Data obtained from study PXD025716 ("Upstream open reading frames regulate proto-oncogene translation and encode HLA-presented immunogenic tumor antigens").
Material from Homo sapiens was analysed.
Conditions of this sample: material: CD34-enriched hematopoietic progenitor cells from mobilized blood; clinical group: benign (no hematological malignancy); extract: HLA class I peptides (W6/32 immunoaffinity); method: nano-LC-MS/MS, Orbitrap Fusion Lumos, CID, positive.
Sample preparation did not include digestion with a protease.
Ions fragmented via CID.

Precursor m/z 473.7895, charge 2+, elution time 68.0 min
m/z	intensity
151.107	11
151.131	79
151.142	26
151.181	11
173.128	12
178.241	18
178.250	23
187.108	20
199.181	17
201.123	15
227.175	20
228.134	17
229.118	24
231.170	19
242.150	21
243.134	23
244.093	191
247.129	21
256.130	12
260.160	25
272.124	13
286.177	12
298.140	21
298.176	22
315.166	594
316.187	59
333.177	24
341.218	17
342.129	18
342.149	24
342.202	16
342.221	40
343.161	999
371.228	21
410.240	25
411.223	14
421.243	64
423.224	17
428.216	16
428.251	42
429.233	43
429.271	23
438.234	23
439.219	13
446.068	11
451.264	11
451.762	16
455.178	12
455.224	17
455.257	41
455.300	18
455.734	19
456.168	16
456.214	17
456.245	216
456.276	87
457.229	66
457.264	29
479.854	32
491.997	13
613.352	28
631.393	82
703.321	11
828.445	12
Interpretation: LLGHPISPI [80%]
Interpreted peaks: 199.181 a_2, 227.175 b_2, 298.176 y_3-H2O, 316.187 y_3, 429.271 y_4, 631.393 b_6